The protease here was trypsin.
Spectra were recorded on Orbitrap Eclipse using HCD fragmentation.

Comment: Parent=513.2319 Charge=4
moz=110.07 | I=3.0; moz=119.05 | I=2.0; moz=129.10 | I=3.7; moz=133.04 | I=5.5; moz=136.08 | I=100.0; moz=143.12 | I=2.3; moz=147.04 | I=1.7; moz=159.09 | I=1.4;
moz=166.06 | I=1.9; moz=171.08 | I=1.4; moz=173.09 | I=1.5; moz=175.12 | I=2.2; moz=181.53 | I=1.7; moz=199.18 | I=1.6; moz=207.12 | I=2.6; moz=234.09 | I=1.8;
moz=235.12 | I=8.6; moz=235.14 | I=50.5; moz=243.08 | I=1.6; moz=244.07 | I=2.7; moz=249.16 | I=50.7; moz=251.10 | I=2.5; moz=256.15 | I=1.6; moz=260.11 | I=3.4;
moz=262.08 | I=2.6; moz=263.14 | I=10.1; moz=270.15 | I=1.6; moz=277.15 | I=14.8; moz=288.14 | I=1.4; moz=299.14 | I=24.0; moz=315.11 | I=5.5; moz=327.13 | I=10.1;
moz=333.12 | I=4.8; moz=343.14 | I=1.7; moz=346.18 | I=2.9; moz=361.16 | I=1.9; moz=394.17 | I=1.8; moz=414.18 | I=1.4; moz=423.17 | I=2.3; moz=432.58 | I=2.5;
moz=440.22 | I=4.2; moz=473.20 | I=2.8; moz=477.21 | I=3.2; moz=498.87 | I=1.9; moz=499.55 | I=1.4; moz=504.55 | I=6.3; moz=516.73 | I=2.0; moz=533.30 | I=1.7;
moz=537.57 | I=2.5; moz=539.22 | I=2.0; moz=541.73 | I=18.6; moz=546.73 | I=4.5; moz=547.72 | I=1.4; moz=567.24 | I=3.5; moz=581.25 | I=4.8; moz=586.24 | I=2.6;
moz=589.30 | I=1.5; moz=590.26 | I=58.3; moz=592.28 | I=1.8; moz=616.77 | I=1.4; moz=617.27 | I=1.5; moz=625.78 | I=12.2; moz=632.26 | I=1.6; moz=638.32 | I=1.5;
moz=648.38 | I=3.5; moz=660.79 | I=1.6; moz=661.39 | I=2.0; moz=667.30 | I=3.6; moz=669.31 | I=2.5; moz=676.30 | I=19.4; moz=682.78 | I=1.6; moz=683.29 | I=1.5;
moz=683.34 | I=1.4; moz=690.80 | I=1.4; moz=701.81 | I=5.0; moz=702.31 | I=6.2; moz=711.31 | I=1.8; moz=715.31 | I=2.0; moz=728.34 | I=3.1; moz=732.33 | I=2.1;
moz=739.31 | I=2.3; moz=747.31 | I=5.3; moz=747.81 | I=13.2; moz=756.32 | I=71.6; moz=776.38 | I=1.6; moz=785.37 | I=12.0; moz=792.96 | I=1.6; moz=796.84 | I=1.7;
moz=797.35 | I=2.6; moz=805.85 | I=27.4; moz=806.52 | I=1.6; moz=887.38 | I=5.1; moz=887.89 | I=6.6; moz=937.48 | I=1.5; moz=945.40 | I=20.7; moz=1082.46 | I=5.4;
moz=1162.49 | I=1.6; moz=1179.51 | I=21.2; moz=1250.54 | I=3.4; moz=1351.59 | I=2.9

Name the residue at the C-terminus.
Glutamate, written E.

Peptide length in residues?
The peptide has 16 residues.

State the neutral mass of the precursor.
It is 2048.898 Da, since (m/z − 1.00728) × 4 gives that value.

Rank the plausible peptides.
LYYVC(cam)TAPHC(cam)GHRWTE
How sure: near certain

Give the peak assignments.
136.08 imm Y | 756.32 y_12(2+) | 590.26 y_9(2+) | 249.16 a_2 | 235.14 internal YV-CO | 805.85 y_13(2+) | 299.14 internal YY-CO | 1179.51 y_9 | 945.40 y_7 | 676.30 y_11(2+) | 541.73 y_8(2+) | 277.15 b_2 | 747.81 y_12-NH3(2+) | 625.78 y_10(2+) | 785.37 y_6 | 327.13 internal YY | 263.14 internal YV | 235.12 internal PH | 887.89 y_14(2+) 13C | 504.55 y_12(3+) | 133.04 imm C(cam) | 315.11 internal C(cam)TA-H2O | 1082.46 y_8 | 747.31 y_12-H2O(2+) | 887.38 y_14(2+) | 581.25 y_9-H2O(2+) | 333.12 internal C(cam)TA | 440.22 b_3 | 667.30 y_11-H2O(2+) | 1250.54 y_10 | 260.11 internal VC(cam) | 728.34 y_5 | 110.07 imm H | 1351.59 y_11 | 473.20 y_7(2+) | 244.07 internal C(cam)T-H2O | 262.08 internal C(cam)T | 207.12 internal PH-CO | 797.35 y_13-H2O(2+) 13C | 537.57 y_13(3+) | 423.17 internal YVC(cam) | 361.16 internal VC(cam)T | 234.09 internal C(cam)T-CO | 343.14 internal VC(cam)T-H2O | 796.84 y_13-H2O(2+) | 270.15 internal TAP | 1162.49 y_9-NH3 | 173.09 internal TA | 617.27 y_10-H2O(2+) 13C | 288.14 internal WT | 616.77 y_10-H2O(2+) | 159.09 imm W

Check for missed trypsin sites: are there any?
1 skipped, after R13.

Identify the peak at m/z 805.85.
That peak, m/z 805.85, is y_13(2+): the last 13 residues (VCTAPHCGHRWTE), charge 2+.

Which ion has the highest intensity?
Ion: imm Y. m/z: 136.08. Corresponds to the immonium ion of tyrosine.